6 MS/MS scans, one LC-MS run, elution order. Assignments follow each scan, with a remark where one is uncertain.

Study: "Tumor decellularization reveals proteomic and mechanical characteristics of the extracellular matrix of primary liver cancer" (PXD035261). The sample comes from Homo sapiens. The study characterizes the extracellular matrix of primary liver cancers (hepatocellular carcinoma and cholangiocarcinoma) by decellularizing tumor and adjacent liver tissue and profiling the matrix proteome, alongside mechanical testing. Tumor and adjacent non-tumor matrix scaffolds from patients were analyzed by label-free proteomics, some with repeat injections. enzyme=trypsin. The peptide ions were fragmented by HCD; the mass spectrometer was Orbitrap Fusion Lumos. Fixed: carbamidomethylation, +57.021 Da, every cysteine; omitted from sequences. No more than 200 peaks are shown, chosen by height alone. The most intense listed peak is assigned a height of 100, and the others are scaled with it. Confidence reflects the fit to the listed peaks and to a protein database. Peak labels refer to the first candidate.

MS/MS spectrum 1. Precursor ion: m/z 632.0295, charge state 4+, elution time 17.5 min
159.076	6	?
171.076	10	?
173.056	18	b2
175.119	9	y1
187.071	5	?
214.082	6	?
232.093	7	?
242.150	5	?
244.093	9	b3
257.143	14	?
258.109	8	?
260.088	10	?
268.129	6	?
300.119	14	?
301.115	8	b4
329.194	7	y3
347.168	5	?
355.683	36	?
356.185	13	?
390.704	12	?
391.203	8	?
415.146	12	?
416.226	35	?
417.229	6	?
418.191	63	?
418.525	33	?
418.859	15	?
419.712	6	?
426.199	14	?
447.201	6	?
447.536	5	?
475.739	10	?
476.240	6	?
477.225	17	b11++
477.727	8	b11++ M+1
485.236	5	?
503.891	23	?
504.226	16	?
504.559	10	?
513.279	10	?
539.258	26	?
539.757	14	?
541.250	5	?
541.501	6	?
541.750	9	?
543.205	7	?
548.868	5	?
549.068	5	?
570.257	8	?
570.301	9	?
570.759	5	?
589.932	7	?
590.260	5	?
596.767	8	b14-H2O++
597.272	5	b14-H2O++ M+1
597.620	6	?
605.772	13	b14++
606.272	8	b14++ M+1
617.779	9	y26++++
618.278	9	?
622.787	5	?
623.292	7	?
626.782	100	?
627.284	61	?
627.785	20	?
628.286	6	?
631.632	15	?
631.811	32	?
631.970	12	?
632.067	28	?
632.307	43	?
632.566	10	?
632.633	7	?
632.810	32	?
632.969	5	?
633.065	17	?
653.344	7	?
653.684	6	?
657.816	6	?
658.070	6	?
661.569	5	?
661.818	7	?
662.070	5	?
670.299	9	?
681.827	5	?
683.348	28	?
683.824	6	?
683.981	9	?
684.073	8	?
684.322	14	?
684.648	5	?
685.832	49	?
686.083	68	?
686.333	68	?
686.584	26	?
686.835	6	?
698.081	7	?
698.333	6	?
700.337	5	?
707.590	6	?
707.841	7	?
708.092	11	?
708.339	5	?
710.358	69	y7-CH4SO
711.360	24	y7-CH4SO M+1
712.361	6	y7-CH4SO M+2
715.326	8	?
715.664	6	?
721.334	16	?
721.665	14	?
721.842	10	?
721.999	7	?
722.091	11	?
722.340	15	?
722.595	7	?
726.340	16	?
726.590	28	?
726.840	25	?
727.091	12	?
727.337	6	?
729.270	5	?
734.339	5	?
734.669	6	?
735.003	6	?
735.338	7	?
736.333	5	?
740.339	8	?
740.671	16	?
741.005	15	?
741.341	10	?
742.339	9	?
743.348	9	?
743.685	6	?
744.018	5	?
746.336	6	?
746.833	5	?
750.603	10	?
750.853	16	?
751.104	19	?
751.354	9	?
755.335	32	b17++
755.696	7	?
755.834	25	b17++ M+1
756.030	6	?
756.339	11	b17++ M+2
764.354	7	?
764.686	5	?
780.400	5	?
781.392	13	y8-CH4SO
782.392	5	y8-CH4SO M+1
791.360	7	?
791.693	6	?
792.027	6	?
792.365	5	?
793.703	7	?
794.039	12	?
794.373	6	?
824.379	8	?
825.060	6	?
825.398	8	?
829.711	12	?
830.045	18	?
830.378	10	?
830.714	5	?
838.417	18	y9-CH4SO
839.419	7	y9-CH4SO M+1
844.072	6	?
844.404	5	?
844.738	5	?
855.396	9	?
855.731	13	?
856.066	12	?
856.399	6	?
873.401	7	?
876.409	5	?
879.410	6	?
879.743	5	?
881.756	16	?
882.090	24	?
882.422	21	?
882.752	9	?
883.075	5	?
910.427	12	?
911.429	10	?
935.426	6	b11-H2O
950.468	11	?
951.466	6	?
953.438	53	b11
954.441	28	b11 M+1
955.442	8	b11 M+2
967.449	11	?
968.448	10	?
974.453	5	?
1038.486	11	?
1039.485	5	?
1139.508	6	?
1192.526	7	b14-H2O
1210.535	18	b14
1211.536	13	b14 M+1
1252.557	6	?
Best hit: GDAGPAGP[Oxidation]KGEP[Oxidation]GSP[Oxidation]GENGAP[Oxidation]GQM[Oxidation]GPR - very low, 20% / GDAGP[Oxidation]AGPKGEP[Oxidation]GSP[Oxidation]GENGAP[Oxidation]GQM[Oxidation]GPR - very low, 20%
Same sequence; the site is what is uncertain.

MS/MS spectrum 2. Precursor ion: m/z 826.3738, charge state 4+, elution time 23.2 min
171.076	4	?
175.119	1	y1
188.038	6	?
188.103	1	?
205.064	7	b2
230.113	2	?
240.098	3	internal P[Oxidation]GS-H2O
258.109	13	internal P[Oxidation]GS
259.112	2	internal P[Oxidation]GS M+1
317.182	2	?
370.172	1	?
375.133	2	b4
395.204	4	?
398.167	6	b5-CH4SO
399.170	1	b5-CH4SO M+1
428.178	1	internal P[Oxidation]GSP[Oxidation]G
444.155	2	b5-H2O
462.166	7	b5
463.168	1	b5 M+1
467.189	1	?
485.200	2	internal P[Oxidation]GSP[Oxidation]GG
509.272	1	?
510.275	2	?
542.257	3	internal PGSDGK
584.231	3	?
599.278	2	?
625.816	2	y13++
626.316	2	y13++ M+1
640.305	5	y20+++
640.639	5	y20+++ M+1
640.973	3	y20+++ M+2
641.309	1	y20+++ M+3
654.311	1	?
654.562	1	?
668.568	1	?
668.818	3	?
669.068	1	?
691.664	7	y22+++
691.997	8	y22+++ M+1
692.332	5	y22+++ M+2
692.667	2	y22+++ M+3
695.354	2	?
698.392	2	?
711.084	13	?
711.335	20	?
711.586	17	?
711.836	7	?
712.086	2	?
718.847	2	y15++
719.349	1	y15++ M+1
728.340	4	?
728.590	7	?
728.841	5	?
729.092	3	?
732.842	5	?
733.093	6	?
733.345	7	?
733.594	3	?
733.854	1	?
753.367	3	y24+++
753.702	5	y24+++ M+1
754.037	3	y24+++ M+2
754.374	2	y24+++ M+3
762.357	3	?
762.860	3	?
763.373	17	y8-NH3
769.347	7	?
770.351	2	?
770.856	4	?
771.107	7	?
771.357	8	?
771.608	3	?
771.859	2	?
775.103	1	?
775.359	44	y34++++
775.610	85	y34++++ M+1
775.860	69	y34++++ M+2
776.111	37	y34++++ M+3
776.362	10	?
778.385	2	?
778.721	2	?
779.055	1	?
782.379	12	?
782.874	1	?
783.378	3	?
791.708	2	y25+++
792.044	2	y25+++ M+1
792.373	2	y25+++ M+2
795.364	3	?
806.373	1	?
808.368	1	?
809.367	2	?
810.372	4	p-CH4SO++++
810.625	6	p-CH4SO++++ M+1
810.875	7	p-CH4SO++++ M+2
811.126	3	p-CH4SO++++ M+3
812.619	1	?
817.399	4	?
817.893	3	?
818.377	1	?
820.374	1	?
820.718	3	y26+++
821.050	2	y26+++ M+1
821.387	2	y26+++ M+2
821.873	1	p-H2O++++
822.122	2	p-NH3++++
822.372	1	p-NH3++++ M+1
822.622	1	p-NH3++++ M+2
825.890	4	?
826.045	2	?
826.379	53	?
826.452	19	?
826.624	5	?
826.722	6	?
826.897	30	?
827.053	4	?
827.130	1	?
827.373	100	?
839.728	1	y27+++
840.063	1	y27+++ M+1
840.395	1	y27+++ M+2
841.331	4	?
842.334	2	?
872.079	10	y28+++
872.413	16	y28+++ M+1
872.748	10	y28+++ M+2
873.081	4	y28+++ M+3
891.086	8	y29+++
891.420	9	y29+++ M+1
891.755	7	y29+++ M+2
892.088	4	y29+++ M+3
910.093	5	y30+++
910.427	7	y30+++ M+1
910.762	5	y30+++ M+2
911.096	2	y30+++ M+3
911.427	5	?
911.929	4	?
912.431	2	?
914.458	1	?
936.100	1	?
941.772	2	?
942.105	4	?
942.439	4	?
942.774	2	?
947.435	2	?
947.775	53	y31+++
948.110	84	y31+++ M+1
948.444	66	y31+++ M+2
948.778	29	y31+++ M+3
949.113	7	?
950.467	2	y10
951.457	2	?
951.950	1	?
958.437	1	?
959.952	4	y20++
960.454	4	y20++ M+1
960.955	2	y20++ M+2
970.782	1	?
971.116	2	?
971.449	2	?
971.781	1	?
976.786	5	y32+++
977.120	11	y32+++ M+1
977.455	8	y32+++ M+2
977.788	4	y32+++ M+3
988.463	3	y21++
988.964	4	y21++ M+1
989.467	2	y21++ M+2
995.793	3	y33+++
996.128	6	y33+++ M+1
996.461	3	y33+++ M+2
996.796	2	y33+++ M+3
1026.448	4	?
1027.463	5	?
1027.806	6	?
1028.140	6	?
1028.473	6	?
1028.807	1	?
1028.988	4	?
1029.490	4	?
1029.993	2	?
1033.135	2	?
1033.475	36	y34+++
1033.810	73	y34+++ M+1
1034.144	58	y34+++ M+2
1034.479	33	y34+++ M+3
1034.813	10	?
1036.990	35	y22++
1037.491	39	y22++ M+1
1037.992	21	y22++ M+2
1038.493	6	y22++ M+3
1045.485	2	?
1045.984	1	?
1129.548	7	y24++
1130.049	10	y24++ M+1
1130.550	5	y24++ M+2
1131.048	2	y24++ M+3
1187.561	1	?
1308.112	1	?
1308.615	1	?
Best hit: GM[Oxidation]P[Oxidation]GSP[Oxidation]GGPGSDGKPGPP[Oxidation]GSQGESGRP[Oxidation]GP[Oxidation]PGPSGPR - very low, 30% / GM[Oxidation]P[Oxidation]GSP[Oxidation]GGPGSDGKPGP[Oxidation]PGSQGESGRP[Oxidation]GPP[Oxidation]GPSGPR - very low, 30%
Same sequence; the site is what is uncertain.

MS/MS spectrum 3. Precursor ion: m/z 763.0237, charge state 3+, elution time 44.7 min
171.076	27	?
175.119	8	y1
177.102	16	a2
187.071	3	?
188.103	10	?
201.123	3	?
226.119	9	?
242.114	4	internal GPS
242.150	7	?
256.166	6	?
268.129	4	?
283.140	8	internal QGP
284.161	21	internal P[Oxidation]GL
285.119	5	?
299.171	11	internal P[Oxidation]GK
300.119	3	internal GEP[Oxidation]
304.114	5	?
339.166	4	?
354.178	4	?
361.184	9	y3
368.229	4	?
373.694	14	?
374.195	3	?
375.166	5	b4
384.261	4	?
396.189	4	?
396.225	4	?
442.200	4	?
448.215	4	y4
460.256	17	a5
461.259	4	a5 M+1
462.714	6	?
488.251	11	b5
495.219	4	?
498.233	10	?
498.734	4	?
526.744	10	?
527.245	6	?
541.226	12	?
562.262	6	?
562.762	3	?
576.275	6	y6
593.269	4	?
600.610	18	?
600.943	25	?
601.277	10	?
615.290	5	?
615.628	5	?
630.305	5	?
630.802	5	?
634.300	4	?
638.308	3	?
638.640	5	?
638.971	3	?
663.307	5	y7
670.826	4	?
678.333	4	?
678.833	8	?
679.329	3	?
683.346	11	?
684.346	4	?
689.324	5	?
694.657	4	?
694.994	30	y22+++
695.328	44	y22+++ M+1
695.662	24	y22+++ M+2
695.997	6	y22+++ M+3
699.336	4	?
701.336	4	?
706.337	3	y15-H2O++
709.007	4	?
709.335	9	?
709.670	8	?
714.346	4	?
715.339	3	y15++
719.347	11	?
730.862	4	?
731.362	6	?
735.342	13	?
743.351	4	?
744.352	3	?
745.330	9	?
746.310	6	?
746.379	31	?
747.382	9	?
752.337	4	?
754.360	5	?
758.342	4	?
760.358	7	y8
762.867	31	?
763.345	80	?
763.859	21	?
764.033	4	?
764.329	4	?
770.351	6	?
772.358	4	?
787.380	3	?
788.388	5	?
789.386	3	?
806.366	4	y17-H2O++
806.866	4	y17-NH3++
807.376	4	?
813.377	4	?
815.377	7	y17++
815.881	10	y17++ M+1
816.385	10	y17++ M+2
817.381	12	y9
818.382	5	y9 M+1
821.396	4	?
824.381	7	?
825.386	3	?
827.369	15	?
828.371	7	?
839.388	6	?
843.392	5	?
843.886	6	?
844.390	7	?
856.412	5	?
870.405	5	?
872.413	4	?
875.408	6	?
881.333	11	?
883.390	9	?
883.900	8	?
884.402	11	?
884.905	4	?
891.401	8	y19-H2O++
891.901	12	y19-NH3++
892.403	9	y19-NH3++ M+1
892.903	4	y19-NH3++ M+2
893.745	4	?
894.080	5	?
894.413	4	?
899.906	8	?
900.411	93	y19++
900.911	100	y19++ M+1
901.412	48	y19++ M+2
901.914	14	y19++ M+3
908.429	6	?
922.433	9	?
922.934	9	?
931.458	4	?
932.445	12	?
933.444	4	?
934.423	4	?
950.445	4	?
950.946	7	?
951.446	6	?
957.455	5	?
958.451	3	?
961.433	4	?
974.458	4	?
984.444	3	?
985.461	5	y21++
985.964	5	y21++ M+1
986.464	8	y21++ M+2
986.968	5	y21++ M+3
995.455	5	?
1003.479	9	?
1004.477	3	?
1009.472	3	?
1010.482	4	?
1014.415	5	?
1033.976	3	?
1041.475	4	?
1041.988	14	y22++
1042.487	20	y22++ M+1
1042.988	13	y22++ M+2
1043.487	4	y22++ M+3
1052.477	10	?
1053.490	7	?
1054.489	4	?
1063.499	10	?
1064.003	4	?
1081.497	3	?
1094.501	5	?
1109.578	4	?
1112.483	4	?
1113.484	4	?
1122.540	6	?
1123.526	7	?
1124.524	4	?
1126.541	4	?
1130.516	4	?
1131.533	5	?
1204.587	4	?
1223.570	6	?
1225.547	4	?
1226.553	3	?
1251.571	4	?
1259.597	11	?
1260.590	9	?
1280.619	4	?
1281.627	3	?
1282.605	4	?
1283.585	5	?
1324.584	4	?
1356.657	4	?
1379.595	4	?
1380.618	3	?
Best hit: GFP[Oxidation]GLP[Oxidation]GP[Oxidation]SGEP[Oxidation]GKQGPSGASGER - very low, 35%

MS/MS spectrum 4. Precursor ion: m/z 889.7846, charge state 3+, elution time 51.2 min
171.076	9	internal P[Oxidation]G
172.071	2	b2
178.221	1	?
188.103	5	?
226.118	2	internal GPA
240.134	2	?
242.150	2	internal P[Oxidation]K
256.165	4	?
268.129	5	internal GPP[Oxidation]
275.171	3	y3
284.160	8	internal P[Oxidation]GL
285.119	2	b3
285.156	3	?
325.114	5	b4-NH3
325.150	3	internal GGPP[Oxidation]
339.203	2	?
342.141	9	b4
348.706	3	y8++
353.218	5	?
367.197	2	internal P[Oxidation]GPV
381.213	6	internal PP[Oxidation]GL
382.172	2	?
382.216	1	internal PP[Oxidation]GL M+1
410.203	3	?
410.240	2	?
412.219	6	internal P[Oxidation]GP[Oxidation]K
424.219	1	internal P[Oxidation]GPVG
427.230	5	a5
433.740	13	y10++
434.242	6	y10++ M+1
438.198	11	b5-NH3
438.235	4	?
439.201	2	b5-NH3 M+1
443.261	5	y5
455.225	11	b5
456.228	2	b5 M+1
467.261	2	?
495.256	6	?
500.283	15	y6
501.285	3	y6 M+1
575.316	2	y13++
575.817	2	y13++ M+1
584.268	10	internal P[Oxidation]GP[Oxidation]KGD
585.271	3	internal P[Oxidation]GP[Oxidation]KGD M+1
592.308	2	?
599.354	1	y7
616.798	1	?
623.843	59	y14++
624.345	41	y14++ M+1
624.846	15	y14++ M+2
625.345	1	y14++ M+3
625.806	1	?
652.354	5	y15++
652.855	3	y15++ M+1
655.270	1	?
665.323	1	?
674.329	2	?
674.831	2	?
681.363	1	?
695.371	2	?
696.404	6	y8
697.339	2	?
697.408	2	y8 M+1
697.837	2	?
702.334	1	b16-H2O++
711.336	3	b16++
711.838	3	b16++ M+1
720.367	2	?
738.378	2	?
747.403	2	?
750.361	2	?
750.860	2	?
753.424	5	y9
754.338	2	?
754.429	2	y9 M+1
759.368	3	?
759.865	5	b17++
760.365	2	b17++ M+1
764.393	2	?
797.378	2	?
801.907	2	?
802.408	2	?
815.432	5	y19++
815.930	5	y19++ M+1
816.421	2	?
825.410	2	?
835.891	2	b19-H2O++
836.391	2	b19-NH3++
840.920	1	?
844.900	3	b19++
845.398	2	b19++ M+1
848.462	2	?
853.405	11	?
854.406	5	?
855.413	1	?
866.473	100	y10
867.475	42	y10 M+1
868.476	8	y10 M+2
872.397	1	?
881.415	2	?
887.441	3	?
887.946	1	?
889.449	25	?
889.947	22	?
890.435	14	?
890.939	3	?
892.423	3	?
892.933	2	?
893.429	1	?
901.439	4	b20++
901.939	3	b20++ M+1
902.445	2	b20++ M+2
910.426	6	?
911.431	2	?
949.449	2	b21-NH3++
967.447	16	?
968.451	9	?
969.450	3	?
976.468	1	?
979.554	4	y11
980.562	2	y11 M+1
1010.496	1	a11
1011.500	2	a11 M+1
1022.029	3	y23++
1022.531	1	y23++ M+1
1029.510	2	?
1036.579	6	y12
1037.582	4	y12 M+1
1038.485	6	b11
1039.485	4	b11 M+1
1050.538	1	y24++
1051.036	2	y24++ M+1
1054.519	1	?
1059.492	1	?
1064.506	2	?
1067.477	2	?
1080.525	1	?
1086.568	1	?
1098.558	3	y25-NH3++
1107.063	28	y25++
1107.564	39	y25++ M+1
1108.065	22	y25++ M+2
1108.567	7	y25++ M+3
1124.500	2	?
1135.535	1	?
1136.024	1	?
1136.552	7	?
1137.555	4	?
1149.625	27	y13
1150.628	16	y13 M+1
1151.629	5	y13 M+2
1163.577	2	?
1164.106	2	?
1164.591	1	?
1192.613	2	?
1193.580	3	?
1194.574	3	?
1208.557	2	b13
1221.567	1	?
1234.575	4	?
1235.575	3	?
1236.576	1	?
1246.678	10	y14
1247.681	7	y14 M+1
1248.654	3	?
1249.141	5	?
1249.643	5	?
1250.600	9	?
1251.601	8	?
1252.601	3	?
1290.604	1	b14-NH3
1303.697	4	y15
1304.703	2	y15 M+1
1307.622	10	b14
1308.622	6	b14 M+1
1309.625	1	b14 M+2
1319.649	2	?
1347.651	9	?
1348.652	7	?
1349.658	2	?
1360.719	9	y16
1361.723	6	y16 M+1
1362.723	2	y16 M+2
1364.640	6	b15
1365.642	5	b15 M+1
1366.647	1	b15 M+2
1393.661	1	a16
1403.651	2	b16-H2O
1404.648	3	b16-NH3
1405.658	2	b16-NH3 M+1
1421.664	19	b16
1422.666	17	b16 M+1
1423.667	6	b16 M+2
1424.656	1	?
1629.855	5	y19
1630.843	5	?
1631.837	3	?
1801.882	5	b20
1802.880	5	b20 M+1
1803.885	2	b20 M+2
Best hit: GNP[Oxidation]GLP[Oxidation]GP[Oxidation]KGDP[Oxidation]GVGGPP[Oxidation]GLP[Oxidation]GPVGPAGAK - medium, 75%

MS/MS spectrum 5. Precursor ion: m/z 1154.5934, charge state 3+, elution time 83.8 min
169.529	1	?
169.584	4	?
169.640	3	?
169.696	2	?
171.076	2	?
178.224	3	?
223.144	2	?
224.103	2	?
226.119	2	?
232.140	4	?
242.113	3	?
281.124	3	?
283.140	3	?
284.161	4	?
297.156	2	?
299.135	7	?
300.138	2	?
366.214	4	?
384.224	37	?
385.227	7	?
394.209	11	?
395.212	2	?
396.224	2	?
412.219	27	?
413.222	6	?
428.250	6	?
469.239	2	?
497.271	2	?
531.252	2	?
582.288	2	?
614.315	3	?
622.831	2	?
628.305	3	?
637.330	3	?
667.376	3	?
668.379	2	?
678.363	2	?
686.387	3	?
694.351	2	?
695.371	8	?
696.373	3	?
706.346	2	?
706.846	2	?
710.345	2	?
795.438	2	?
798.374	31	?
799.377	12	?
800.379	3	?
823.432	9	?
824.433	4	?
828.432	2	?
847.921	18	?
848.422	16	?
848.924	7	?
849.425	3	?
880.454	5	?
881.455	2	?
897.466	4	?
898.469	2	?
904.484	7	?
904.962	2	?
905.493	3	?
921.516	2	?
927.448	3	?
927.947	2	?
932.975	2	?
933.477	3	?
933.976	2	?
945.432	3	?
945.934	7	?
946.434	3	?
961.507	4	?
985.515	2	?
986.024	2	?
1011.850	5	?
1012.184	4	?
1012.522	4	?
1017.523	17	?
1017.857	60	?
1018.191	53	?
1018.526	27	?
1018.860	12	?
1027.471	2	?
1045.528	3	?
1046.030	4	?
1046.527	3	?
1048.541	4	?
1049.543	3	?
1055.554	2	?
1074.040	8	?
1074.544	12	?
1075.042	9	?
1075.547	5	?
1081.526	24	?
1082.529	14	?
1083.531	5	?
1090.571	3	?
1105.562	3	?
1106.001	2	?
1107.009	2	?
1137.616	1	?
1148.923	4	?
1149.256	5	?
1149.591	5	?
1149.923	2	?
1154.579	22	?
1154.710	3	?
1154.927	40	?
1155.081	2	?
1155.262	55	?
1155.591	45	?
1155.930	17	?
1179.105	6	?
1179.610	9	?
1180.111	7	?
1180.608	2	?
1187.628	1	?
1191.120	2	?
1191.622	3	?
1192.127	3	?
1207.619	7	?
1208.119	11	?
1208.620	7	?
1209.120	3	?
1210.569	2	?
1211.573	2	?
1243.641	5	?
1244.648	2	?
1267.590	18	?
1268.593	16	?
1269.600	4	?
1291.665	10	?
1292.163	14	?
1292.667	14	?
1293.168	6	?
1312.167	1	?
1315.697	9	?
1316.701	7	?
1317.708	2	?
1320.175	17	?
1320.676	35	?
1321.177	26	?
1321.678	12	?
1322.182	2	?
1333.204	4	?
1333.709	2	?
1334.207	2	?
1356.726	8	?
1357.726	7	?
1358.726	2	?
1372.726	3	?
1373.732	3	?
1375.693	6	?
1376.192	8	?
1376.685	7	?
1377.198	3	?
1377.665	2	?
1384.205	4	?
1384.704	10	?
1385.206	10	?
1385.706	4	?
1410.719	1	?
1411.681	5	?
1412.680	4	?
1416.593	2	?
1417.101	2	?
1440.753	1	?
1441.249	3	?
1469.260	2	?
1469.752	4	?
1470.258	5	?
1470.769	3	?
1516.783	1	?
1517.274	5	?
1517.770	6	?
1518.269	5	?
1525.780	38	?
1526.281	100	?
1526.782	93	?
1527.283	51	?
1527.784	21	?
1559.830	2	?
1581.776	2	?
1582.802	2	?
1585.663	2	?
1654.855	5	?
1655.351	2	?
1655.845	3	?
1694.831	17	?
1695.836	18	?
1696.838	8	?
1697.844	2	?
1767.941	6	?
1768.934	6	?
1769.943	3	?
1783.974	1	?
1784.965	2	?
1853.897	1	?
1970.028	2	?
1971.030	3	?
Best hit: not identified

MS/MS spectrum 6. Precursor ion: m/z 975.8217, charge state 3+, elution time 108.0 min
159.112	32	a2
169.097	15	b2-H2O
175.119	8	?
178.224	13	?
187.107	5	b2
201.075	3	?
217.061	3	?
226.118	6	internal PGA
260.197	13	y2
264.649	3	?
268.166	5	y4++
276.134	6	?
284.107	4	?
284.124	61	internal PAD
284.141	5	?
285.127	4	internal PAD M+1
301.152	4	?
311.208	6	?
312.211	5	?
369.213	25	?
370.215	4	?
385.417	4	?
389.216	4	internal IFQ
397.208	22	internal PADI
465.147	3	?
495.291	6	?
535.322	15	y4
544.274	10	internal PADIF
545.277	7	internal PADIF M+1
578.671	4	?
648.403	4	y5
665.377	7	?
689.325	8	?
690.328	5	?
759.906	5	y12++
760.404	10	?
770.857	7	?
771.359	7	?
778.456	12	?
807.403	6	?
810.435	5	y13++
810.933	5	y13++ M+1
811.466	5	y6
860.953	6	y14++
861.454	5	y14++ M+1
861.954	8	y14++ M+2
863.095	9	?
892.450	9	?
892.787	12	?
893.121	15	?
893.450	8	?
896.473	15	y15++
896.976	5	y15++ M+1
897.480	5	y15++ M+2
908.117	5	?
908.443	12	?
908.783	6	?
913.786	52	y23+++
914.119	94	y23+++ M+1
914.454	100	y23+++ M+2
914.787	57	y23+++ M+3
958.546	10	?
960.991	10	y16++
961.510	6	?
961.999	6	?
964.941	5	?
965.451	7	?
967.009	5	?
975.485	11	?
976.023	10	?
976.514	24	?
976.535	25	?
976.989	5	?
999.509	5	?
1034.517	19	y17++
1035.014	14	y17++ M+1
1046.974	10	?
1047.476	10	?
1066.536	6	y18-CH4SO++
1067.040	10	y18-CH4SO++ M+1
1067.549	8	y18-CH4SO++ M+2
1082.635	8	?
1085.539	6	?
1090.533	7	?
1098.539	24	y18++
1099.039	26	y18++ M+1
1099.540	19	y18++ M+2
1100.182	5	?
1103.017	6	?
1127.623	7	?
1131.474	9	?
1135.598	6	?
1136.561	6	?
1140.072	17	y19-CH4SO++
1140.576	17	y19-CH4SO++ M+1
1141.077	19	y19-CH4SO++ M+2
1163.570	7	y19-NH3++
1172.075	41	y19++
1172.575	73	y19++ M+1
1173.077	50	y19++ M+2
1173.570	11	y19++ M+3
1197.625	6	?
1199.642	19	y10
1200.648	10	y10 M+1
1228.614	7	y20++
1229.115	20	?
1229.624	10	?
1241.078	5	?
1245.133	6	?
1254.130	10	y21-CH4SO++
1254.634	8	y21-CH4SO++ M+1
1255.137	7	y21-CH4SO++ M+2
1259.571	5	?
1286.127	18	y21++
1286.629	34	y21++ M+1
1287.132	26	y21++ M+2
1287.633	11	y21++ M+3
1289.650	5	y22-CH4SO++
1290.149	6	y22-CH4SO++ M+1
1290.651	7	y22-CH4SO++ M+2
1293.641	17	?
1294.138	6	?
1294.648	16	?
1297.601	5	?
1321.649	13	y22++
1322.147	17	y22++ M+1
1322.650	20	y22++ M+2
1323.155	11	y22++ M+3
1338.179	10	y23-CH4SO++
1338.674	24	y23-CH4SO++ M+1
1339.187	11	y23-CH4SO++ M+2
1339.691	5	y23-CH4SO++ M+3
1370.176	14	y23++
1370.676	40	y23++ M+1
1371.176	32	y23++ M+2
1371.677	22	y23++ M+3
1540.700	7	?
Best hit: SVPADIFQM[Oxidation]Q[Deamidated]ATTRYPGAYYIFQIK - high, 98%
Modifications: oxidation on M9 and deamidation on Q10; Theoretical neutral mass: 2924.4419 Da; Intensity explained: 71%; Bond coverage: 17 of 24; Residues the ladder does not order: S1-V2, R14-Y15, P16-Y19, F22-Q23, I24-K25